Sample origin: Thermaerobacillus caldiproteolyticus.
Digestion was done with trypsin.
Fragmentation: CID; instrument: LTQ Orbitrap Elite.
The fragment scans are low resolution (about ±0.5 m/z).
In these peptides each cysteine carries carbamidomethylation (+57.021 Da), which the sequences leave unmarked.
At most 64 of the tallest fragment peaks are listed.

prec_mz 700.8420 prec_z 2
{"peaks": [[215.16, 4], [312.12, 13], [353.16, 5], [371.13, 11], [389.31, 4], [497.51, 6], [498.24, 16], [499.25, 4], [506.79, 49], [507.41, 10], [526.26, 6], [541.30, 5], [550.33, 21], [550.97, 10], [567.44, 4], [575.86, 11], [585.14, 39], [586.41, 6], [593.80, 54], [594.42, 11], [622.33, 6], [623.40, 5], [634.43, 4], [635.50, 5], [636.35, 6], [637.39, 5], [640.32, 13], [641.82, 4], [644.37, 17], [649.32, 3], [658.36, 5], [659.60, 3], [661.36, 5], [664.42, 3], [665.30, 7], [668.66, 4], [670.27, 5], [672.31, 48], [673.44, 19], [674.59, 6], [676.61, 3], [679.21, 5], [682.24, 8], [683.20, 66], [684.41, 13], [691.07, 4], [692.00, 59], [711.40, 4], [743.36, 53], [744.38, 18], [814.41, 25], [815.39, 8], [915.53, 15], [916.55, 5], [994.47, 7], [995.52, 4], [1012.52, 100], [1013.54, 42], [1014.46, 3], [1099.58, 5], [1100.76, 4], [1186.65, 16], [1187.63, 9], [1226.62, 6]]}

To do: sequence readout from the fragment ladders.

Precursor m/z 700.8420 at 2+ works out to 1399.669 Da neutral mass.

Reading the y ions from the C-terminus, with water plus a proton (19.018) as the start:
y2 312.12: +293.10 = a gap, perhaps H + R
y? 498.24: +186.12 = a gap, perhaps W, or A + D, or E + G, or S + V
y? 585.14: +86.90 = S
y? 672.31: +87.17 = S
y? 743.36: +71.05 = A
y? 814.41: +71.05 = A
y? 915.53: +101.12 = T
y? 1012.52: +96.99 = P
y? 1099.58: +87.06 = S
y? 1186.65: +87.07 = S
From the last y ion up to MH+: 214.03 = a gap, perhaps D + V, or L/I + T

Reading the b ions from the N-terminus, with a proton (1.007) as the start:
b2 215.16: +214.15 = a gap, perhaps D + V, or L/I + T
b4 389.31: +174.15 = a gap consistent with S + S
b? 658.36: +269.05 = a gap, perhaps L/I + R
b? 1226.62: +568.26 = unidentified residues
End of the b ladder to MH+ - H2O: 156.05 = R

The complement of y 312.12 lies 137.06 from b 1226.62: H

These singly charged ions give only part of the sequence: [214.15 Da]SSPTAASS[186.12 Da]HR.

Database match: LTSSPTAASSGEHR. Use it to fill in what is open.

LT weighs 214.132, for the gap of 214.15.
GE weighs 186.064, for the gap of 186.12.
Its calculated mass is 1399.669 Da, and the precursor gives 1399.669.

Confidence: 99%
Peak assignments:
215.16 → b2
312.12 → y2
371.13 → b4-18
389.31 → b4
498.24 → y4
499.25 → y4 iso1
506.79 → y10^2+
550.33 → y11^2+
585.14 → y5
593.80 → y12^2+
640.32 → b7-18
644.37 → y13^2+
658.36 → b7
672.31 → y6
673.44 → y6 iso1
692.00 → p-18^2+
711.40 → b8-18
743.36 → y7
744.38 → y7 iso1
814.41 → y8
815.39 → y8 iso1
915.53 → y9
916.55 → y9 iso1
994.47 → y10-18
1012.52 → y10
1013.54 → y10 iso1
1099.58 → y11
1100.76 → y11 iso1
1186.65 → y12
1187.63 → y12 iso1
1226.62 → b13